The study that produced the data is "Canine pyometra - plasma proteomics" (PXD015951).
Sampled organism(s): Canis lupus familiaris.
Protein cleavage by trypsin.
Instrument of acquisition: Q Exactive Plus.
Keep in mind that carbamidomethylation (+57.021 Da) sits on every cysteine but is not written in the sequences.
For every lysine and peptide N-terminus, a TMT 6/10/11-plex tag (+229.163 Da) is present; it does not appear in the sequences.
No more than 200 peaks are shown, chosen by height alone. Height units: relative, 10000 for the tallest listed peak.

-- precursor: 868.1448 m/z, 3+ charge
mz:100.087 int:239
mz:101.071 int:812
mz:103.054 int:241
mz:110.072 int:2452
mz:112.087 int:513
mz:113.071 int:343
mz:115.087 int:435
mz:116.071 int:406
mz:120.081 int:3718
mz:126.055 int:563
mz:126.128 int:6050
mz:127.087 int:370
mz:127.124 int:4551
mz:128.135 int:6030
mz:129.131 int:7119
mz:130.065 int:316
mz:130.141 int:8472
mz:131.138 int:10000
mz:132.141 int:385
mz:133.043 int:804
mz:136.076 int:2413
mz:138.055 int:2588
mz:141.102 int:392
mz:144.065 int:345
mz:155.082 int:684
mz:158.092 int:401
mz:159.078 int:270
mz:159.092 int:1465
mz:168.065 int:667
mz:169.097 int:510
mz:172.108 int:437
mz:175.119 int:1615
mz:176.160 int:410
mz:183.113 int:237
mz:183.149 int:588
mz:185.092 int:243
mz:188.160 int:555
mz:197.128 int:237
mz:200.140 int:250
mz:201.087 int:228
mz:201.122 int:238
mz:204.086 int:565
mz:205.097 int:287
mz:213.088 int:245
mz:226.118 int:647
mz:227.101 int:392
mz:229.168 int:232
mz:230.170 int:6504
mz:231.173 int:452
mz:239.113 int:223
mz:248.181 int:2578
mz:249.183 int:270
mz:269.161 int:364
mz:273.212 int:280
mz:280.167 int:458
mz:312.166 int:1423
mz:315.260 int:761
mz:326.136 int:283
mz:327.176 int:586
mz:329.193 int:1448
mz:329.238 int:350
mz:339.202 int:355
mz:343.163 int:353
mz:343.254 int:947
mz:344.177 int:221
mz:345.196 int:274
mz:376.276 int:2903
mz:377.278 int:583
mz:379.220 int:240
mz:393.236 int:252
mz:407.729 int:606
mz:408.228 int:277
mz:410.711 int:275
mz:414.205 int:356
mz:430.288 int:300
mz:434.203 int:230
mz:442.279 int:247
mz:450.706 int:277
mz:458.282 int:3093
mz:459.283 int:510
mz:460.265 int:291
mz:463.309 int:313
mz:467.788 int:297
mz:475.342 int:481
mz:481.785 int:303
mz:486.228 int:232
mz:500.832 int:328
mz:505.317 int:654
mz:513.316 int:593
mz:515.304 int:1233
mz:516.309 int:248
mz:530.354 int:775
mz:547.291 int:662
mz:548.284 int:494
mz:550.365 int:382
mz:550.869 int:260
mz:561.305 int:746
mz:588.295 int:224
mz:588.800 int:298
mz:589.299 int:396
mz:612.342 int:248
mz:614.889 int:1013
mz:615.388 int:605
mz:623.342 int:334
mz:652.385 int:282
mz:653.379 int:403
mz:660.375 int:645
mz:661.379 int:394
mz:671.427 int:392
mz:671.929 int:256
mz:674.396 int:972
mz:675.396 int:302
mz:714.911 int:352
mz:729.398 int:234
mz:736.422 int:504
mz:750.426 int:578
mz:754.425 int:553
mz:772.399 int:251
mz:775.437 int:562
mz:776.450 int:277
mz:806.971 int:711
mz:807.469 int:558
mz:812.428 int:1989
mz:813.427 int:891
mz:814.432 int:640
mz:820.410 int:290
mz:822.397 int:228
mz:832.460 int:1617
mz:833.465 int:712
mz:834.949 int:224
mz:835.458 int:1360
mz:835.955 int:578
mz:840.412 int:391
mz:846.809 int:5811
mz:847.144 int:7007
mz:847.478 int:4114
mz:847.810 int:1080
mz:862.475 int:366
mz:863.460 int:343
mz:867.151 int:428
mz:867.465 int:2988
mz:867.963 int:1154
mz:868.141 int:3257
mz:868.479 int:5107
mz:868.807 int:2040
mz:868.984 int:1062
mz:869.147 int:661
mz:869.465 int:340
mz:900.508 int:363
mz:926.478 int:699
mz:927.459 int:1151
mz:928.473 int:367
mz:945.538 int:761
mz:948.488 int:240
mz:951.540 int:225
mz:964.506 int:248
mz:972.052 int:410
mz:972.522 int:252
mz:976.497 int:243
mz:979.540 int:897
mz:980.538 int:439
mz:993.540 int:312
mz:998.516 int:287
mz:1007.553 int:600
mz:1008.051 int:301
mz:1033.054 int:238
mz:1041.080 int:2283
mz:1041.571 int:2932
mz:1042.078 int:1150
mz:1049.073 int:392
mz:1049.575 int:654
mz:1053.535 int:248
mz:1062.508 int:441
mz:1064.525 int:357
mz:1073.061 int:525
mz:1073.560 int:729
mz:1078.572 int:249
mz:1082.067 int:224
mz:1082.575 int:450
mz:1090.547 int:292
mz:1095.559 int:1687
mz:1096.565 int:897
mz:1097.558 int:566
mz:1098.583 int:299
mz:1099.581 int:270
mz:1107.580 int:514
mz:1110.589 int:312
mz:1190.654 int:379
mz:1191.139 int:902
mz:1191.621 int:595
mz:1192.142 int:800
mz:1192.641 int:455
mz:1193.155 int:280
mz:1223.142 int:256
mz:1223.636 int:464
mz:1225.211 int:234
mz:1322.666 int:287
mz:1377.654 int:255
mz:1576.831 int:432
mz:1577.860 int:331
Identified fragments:
175.119 → y1 +R
329.193 → y3 +PG
442.279 → y4 +I
772.399 → y14++
1073.061 → y20++
343.254 → b1 +I
458.282 → b2 +D
515.304 → b3 +G
481.785 → b7++
714.911 → b11++
750.426 → b12++ +A
806.971 → b13++ +L
1007.553 → b17++
158.092 → y1-NH3
312.166 → y3-NH3
926.478 → y9-CH4SO
812.428 → y15-NH3++
945.538 → b7-NH3
315.260 → a1
430.288 → a2
846.809 → p-CH4SO+++
862.475 → p-NH3+++
868.141 → p+++
339.202 → int PQL
101.071 → Imm-Q
112.087 → Imm-R-NH3
159.092 → Imm-W
230.170 → cleaved tag
126.128 → reporter ion
127.124 → reporter ion
128.135 → reporter ion
129.131 → reporter ion
130.141 → reporter ion
131.138 → reporter ion
132.141 → reporter ion isotope
231.173 → cleaved tag isotope
459.283 → b2 isotope
516.309 → b3 isotope
807.469 → b13++ isotope
847.144 → p-CH4SO+++ isotope
847.478 → p-CH4SO+++ 2nd isotope
847.810 → p-CH4SO+++ 3rd isotope
868.479 → p+++ isotope
868.807 → p+++ 2nd isotope
869.147 → p+++ 3rd isotope
1008.051 → b17++ isotope
1073.560 → y20++ isotope
Candidates:
1. IDGPPPRPQLQALWSGAM(ox)IPGR	99%
Formula: C114[13C]4H189N32[15N]O31S; Calculated monoisotopic mass: 2601.4053 Da; Precursor error: +2.8 ppm; Explained intensity: 53%; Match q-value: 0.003; Protein match: Alpha-1-B glycoprotein (A1BG, A0A8I3MIF9)